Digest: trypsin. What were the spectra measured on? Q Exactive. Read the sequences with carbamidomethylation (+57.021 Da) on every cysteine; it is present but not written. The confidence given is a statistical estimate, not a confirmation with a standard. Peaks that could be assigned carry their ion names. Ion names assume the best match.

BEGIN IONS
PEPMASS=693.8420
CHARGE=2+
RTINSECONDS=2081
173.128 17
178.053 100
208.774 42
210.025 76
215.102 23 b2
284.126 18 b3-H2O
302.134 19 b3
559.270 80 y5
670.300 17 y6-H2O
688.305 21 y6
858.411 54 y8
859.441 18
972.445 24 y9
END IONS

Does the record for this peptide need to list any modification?
No modification to report.

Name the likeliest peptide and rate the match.
VDSINGLEPDEAK (99%)